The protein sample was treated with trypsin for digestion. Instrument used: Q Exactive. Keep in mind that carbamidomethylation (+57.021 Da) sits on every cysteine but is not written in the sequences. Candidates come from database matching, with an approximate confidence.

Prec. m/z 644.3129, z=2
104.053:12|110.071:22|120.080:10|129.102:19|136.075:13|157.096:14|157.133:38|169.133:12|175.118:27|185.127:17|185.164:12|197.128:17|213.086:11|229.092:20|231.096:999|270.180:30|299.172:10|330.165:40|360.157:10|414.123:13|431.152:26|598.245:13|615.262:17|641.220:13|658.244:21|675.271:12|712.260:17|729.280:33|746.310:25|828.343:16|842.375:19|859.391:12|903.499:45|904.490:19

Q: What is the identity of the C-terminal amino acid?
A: Aspartate [D].

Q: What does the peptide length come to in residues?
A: It has 12 residues.

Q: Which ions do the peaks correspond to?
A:
231.096,y2
330.165,y3
157.133,a2
729.280,b7-17
431.152,internal NNSD
746.310,b7
229.092,internal NN
842.375,b8-17
185.127,b2
197.128,internal VP
598.245,b6-17
104.053,imm. M
859.391,b8
169.133,internal VP-28
213.086,y2-18
360.157,internal DML
299.172,b3

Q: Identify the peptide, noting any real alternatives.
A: AINNSDMLVVPD [almost certain]

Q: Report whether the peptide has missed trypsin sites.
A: Missed cleavages: none.